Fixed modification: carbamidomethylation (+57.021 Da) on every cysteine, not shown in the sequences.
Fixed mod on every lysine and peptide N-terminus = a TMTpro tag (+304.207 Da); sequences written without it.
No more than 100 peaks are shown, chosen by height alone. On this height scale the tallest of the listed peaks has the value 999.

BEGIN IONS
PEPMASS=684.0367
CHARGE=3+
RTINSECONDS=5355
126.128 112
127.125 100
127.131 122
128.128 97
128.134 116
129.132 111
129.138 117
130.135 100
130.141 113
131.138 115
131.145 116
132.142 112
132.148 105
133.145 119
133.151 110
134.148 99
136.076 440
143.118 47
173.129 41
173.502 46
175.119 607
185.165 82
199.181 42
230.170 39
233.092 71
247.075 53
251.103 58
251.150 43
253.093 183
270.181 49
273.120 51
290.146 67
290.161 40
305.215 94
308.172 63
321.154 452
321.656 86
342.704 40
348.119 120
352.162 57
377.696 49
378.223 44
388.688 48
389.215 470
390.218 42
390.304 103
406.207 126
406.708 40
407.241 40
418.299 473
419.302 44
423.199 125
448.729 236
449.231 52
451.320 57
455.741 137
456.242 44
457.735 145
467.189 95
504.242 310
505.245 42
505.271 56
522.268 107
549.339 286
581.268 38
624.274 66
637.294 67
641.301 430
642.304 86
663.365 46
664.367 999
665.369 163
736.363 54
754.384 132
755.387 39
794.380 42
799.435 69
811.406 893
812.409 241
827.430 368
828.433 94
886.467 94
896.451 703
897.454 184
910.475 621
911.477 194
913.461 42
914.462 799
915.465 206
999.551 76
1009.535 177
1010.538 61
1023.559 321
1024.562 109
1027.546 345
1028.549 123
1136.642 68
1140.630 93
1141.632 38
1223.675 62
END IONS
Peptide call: IMDYSLLVGIHDVDR - very strong
PTMs: only the fixed ones | Chemical formula: C85[13C]7H149N21[15N]2O27S | Calculated mass: 2049.0890 Da | Precursor error: -0.3 ppm | Intensity explained: 91% | Backbone bonds with an ion: 14 of 14 | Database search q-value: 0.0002
Explained peaks:
ion	m/z
reporter	126.13
reporter	127.13
reporter	127.13
reporter	128.13
reporter	128.13
reporter	129.13
reporter	129.14
reporter	130.14
reporter	130.14
reporter	131.14
reporter	131.15
reporter	132.14
reporter	132.15
reporter	133.15
reporter	133.15
reporter	134.15
Y immonium	136.08
y1	175.12
int YS-H2O	233.09
int MD	247.08
int YS	251.10
int IH	251.15
int HD	253.09
int LVG	270.18
y2-NH3	273.12
y2	290.15
intact tag	305.22
int GIH	308.17
y5++	321.15
y5++ 13C	321.66
int HDV	352.16
y6++	377.70
y3	389.22
y3 13C	390.22
a1	390.30
y7++	406.21
y7++ 13C	406.71
int VGIH	407.24
b1	418.30
b1 13C	419.30
int GIHD	423.20
y8++	455.74
y8++ 13C	456.24
int HDVD	467.19
y4	504.24
y4 13C	505.25
b2	549.34
y5-NH3	624.27
y5	641.30
y5 13C	642.30
b3	664.37
b3 13C	665.37
y6	754.38
y6 13C	755.39
y7-NH3	794.38
a4	799.44
y7	811.41
y7 13C	812.41
b4	827.43
b4 13C	828.43
a5	886.47
b5-H2O	896.45
b5-H2O 13C	897.45
y8	910.48
y8 13C	911.48
b5	914.46
b5 13C	915.47
a6	999.55
b6-H2O	1009.54
b6-H2O 13C	1010.54
y9	1023.56
y9 13C	1024.56
b6	1027.55
b6 13C	1028.55
y10	1136.64
b7	1140.63
b7 13C	1141.63
y11	1223.68

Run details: Organism: Rattus norvegicus. Experimental condition: material: whole brain. The digest was prepared with trypsin. Run on Orbitrap Fusion, fragmented with HCD.